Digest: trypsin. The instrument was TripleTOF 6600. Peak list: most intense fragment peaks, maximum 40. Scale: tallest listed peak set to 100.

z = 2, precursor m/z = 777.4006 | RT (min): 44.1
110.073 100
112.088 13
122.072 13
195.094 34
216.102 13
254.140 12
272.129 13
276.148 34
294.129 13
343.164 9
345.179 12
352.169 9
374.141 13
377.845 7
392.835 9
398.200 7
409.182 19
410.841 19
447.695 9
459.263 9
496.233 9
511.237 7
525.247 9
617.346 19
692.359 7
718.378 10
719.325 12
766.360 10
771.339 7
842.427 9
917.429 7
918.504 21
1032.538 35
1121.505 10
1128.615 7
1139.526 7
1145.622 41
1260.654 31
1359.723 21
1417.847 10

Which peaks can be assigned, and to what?
459.263 = y5; 617.346 = y7 +GT; 718.378 = y8 +T; 918.504 = y10 +TV; 1032.538 = y11 +N; 1145.622 = y12 +L; 1260.654 = y13 +D; 1359.723 = y14 +V; 409.182 = b4; 1128.615 = y12-NH3; 276.148 = b3-H2O; 110.073 = imm(H); 112.088 = imm(R-NH3)

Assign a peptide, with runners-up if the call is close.
HGVDLNTVTGTGIGGR [99%]